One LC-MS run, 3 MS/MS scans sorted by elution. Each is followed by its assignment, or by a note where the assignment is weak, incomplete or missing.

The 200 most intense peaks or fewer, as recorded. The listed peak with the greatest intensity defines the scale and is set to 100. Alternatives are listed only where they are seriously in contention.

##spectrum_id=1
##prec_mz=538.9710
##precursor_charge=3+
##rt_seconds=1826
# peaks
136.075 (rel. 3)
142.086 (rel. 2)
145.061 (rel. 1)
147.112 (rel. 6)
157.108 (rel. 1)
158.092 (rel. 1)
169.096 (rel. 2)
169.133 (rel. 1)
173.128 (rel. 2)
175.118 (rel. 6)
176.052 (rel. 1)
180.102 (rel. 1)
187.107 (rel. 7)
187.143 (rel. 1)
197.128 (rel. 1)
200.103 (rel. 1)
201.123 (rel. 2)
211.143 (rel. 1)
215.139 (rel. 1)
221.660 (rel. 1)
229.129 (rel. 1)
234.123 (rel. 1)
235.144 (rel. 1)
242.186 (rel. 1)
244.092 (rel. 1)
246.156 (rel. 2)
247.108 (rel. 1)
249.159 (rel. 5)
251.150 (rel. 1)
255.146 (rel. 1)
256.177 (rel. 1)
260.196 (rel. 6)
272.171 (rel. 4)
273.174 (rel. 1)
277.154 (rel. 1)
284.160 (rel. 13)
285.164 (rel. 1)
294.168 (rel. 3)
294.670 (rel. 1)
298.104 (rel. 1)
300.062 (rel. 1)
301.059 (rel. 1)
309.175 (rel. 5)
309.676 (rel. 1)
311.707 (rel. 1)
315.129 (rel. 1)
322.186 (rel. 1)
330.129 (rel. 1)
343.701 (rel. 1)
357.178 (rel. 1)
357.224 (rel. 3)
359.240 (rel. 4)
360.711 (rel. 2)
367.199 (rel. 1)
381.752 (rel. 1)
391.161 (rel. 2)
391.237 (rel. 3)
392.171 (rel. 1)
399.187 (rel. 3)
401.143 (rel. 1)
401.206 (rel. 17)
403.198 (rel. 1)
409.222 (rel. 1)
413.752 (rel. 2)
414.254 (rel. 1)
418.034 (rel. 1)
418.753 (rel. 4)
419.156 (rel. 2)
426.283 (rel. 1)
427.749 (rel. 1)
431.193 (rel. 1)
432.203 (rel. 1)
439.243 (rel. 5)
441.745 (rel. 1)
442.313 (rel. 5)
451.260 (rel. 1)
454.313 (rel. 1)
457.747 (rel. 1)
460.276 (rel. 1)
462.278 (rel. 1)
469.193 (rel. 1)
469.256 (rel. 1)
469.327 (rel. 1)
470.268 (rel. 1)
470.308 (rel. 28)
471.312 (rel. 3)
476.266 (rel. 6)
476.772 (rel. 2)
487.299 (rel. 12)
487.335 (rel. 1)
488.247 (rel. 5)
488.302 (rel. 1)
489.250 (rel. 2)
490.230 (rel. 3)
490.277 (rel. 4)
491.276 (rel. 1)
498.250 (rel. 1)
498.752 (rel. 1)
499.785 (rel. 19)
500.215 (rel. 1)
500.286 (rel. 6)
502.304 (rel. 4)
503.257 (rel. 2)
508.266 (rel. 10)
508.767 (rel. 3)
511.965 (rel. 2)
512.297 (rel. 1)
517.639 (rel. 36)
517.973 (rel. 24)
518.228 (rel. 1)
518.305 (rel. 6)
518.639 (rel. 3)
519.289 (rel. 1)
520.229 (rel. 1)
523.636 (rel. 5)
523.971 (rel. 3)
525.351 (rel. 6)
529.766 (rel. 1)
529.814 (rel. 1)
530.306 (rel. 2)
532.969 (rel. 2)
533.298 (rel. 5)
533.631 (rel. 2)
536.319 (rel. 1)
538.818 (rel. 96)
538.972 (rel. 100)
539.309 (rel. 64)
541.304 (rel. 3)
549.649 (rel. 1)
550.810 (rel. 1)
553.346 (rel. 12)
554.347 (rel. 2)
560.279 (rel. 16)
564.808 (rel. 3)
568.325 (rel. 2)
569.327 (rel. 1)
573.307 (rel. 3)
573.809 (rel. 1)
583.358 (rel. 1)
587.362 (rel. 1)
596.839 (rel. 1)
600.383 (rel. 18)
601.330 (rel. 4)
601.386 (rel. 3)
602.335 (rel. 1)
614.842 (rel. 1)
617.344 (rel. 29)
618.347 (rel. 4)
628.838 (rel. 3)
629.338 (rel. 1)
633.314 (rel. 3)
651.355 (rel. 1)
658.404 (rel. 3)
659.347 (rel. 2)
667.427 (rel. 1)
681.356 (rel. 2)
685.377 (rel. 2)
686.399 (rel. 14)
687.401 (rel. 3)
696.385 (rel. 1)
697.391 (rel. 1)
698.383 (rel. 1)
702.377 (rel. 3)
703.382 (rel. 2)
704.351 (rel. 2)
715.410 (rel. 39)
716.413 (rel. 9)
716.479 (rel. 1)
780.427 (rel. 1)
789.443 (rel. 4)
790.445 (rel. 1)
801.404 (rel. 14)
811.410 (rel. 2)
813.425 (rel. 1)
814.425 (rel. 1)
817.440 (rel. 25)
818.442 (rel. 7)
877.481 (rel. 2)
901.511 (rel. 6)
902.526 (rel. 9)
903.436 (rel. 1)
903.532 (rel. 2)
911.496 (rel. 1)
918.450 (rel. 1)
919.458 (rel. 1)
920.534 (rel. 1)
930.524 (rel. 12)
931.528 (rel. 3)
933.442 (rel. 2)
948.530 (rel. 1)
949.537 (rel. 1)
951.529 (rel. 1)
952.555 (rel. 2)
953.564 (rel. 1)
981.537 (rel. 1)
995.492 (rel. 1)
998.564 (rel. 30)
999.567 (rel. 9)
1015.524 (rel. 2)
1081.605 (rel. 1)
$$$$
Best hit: RVTIM(ox)PK(cm)DIQLAR
Confidence: 0.75
Could also be: something else (confidence 0.25)
Fragment matches:
m/z 157.108: y1-H2O
m/z 158.092: y1-NH3
m/z 173.128: int VT-CO
m/z 175.118: y1
m/z 187.143: int TI-CO
m/z 197.128: int TI-H2O
m/z 201.123: int VT
m/z 215.139: int TI
m/z 229.129: y2-NH3
m/z 246.156: y2
m/z 256.177: b2
m/z 284.160: int PK(cm)
m/z 285.164: int PK(cm) isotope
m/z 309.175: b5++
m/z 309.676: b5++ isotope
m/z 357.178: int DIQ
m/z 357.224: b3
m/z 359.240: y3
m/z 399.187: int PK(cm)D
m/z 431.193: int M(ox)PK(cm)
m/z 441.745: b7-H2O++
m/z 442.313: a4
m/z 451.260: y7++
m/z 470.268: y4-NH3
m/z 470.308: b4
m/z 471.312: b4 isotope
m/z 487.299: y4
m/z 488.302: y4 isotope
m/z 499.785: y8++
m/z 500.286: y8++ isotope
m/z 508.266: b8++
m/z 508.767: b8++ isotope
m/z 517.639: prec-CH4SO+++
m/z 517.973: prec-CH4SO+++ isotope
m/z 518.305: prec-CH4SO+++ 2nd isotope
m/z 518.639: prec-CH4SO+++ 3rd isotope
m/z 532.969: prec-H2O+++
m/z 533.298: prec-NH3+++
m/z 533.631: prec-NH3+++ isotope
m/z 538.972: prec+++
m/z 539.309: prec+++ isotope
m/z 541.304: y9-CH4SO++
m/z 553.346: b5-CH4SO
m/z 554.347: b5-CH4SO isotope
m/z 564.808: b9++
m/z 573.307: y9++
m/z 573.809: y9++ isotope
m/z 583.358: y5-NH3
m/z 600.383: y5
m/z 601.386: y5 isotope
m/z 617.344: b5
m/z 618.347: b5 isotope
m/z 628.838: b10++
m/z 629.338: b10++ isotope
m/z 685.377: b11++
m/z 696.385: b6-H2O
m/z 697.391: b6-H2O isotope
m/z 698.383: y6-NH3
m/z 715.410: y6
m/z 716.413: y6 isotope
m/z 901.511: y7
m/z 951.529: b8-CH4SO
m/z 981.537: y8-NH3
m/z 998.564: y8
m/z 999.567: y8 isotope
m/z 1015.524: b8
m/z 1081.605: y9-CH4SO

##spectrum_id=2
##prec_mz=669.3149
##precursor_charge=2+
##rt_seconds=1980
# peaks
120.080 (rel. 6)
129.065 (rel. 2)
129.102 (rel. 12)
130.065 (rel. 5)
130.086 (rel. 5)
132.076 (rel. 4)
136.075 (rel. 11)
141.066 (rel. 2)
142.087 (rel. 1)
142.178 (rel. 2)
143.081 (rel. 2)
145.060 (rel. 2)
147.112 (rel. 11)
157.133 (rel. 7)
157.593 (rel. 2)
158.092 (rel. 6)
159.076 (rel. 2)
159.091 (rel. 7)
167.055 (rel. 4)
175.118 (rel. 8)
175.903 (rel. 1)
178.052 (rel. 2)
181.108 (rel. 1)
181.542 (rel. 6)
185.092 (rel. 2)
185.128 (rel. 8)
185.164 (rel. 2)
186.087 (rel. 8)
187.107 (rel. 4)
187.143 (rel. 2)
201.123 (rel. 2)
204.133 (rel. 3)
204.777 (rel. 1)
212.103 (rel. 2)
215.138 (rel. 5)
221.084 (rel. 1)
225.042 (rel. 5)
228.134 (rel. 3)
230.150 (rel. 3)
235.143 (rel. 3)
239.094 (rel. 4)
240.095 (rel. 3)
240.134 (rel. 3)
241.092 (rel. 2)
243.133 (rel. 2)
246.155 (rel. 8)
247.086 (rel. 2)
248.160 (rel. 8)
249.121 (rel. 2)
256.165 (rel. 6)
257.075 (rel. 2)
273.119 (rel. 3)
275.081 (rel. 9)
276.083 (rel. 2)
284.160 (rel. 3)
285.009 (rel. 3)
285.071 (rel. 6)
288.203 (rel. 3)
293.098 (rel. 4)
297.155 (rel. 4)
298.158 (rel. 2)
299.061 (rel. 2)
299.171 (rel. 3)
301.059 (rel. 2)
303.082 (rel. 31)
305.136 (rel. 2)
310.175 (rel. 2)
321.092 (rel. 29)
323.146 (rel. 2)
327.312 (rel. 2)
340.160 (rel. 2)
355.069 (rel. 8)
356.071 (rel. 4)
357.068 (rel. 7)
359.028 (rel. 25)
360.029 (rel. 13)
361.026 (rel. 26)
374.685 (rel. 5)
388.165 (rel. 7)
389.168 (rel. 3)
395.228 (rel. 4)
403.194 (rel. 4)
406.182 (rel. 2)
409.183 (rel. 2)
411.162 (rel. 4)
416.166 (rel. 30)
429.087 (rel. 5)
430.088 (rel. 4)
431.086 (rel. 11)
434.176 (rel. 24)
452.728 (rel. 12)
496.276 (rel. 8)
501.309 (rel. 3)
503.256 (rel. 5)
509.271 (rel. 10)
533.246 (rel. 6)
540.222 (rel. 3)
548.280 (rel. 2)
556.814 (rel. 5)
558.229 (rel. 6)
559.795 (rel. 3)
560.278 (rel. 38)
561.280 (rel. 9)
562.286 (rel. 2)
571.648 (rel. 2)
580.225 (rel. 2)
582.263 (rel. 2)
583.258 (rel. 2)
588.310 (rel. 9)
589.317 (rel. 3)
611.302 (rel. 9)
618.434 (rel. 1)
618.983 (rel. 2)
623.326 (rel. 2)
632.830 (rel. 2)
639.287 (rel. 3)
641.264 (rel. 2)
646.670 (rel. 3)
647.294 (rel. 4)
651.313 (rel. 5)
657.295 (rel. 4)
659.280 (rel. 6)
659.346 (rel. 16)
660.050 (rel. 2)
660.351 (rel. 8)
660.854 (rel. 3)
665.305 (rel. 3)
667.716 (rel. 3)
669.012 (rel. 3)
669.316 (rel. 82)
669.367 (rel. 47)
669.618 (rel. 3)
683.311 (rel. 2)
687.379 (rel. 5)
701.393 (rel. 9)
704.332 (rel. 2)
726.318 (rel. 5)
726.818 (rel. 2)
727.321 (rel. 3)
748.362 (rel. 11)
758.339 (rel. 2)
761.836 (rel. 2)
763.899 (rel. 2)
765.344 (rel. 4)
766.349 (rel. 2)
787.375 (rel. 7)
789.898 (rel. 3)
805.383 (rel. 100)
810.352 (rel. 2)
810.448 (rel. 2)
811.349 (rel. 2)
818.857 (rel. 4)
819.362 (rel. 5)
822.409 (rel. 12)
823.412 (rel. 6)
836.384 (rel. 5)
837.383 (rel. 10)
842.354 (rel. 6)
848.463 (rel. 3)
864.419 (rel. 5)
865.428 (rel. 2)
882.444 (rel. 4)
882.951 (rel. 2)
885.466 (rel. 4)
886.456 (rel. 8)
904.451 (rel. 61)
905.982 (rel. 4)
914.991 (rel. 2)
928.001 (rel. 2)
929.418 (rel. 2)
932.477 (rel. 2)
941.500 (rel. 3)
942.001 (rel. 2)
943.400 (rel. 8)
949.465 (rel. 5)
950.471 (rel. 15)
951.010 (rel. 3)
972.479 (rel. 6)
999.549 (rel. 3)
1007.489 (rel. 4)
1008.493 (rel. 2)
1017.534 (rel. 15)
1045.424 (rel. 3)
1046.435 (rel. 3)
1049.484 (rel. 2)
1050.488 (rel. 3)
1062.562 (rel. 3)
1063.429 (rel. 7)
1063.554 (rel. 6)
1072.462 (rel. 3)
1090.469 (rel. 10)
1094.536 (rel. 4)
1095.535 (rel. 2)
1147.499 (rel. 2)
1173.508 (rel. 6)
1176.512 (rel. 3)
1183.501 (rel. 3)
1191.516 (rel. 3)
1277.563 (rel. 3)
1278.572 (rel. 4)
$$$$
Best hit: NC(cam)ILADEM(ox)GLGK with an M+1 precursor
Confidence: 0.50
Could also be: something else (confidence 0.50)
Fragment matches:
m/z 129.102: y1-H2O
m/z 130.086: y1-NH3
m/z 147.112: y1
m/z 187.107: y2-NH3
m/z 204.133: y2
m/z 247.086: a2
m/z 275.081: b2
m/z 276.083: b2 isotope
m/z 388.165: b3
m/z 389.168: b3 isotope
m/z 765.344: y7
m/z 766.349: y7 isotope
m/z 819.362: y8-NH3
m/z 836.384: y8
m/z 837.383: y8 isotope
m/z 885.466: y9-CH4SO
m/z 949.465: y9
m/z 950.471: y9 isotope

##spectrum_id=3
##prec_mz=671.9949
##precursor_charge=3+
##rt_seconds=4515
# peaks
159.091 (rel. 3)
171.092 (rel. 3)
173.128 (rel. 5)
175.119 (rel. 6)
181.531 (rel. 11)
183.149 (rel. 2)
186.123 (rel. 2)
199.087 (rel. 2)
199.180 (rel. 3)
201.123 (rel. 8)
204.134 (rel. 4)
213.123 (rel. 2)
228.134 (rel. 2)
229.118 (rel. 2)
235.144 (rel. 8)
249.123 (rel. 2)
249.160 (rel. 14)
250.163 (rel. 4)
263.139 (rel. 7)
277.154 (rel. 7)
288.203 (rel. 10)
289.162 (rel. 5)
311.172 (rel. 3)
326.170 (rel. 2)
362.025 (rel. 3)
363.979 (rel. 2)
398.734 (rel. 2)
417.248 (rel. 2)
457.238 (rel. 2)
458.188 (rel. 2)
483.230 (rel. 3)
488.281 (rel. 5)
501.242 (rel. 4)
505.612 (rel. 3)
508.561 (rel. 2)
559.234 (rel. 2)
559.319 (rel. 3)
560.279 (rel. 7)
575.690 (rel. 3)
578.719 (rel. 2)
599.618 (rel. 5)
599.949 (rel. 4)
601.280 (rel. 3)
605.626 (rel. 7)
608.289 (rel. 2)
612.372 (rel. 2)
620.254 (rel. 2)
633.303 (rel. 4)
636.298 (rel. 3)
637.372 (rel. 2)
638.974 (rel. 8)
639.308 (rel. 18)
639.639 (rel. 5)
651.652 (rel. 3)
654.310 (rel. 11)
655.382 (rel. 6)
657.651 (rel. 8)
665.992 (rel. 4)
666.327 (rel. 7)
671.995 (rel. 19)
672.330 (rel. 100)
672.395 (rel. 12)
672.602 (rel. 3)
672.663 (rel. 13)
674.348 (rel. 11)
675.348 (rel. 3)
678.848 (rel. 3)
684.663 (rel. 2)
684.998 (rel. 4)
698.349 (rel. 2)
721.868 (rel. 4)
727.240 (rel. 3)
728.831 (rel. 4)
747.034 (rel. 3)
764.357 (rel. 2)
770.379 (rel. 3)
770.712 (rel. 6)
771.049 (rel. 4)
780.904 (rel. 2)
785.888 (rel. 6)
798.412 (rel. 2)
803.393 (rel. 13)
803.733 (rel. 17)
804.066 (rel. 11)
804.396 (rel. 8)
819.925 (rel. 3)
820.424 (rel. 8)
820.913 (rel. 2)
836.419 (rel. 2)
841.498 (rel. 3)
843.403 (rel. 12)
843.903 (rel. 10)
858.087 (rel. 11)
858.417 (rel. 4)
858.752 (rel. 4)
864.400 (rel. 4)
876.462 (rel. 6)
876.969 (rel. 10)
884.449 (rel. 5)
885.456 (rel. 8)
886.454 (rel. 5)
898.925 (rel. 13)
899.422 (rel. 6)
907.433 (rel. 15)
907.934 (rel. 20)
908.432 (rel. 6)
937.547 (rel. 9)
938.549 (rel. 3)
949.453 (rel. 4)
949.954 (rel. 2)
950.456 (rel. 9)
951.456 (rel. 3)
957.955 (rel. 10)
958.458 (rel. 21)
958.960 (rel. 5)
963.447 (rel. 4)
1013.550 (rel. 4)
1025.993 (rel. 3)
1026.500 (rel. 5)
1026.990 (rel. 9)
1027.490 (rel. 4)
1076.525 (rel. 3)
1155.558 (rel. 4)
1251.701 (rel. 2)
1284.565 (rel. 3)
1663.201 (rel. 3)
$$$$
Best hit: VTQDELKEVFEDAAEIR with a sodium ion in place of a proton (+21.982 Da); the site is not settled
Confidence: 0.90
Could also be: none close
Fragment matches:
m/z 173.128: a2
m/z 175.119: y1
m/z 201.123: b2
m/z 288.203: y2
m/z 311.172: b3-H2O
m/z 417.248: y3
m/z 483.230: b8++
m/z 488.281: y4
m/z 559.319: y5
m/z 638.974: y16+++
m/z 665.992: prec-H2O+++
m/z 666.327: prec-H2O+++ isotope
m/z 671.995: prec+++
m/z 674.348: y6
m/z 675.348: y6 isotope
m/z 785.888: y13++
m/z 803.393: y7
m/z 804.396: y7 isotope
m/z 836.419: b7
m/z 843.403: y14++
m/z 843.903: y14++ isotope
m/z 898.925: y15-NH3++
m/z 899.422: y15-NH3++ isotope
m/z 907.433: y15++
m/z 907.934: y15++ isotope
m/z 908.432: y15++ 2nd isotope
m/z 950.456: y8
m/z 951.456: y8 isotope
m/z 957.955: y16++
m/z 958.458: y16++ isotope
m/z 958.960: y16++ 2nd isotope

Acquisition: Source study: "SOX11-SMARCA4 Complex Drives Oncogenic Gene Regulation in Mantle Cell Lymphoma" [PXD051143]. The sample under study is from Homo sapiens. Recorded for this sample: strain: JVM2; material: nuclear protein extract; genotype: BioID2-SOX11 fusion; treatment: doxycycline 0.1 ug/mL and biotin 50 uM; time: 24 h; extract: streptavidin pull-down of biotinylated proteins. Digestion protease: trypsin. MS2 spectra: HCD, acquired on Orbitrap Fusion Lumos.